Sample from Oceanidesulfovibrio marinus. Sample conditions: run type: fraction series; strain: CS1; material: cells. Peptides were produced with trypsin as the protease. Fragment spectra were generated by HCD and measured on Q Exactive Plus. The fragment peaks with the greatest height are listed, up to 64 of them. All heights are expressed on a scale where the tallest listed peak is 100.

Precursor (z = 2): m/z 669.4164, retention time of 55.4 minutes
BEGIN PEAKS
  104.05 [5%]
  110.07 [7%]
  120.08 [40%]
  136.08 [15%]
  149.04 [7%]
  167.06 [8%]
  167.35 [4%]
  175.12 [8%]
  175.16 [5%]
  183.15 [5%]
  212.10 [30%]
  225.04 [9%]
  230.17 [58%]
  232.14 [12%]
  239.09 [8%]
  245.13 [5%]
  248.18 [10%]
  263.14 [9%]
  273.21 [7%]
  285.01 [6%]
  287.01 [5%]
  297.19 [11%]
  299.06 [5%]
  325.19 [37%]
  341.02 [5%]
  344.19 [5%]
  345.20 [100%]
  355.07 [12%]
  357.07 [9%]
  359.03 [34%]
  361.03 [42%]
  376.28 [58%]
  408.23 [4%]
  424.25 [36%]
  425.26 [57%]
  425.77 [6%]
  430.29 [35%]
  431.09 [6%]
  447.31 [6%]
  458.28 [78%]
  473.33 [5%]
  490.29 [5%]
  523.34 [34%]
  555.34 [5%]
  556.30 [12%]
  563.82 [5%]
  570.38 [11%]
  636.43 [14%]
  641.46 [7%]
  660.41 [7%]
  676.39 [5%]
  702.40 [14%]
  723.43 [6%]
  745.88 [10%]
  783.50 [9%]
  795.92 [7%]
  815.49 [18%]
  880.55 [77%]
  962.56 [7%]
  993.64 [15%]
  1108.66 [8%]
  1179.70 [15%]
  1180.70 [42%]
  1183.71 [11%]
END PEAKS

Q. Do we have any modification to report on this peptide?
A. Yes, it has a TMT 6/10/11-plex tag on the N-terminus and a TMT 6/10/11-plex tag on K7.

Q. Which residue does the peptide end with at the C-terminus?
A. Lysine (K).

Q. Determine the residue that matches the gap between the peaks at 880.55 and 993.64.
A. gap=113.09; residue=leucine or isoleucine (L/I); residue mass=113.08

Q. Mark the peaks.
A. 376.28 is y1 | 523.34 is y2 | 636.43 is y3 | 783.50 is y4 | 880.55 is y5 | 993.64 is y6 | 345.20 is b1 | 458.28 is b2 | 555.34 is b3 | 702.40 is b4 | 815.49 is b5 | 962.56 is b6 | 430.29 is a2 | 660.41 is precursor-H2O++ | 245.13 is int. PF | 408.23 is int. FLF | 120.08 is immonium F | 230.17 is intact tag

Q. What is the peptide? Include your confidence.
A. [TMT6plex]-DLPFLFK[TMT6plex]
P(correct): 99%
Alternatives: none

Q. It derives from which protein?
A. C4-dicarboxylate ABC transporter (DQK91_02275, A0A6P1ZQB6), residues 107 to 113; it is shared, with other genes numbering 2.

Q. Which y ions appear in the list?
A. y1, y2, y3, y4, y5 and y6.

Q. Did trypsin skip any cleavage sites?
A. The peptide contains none.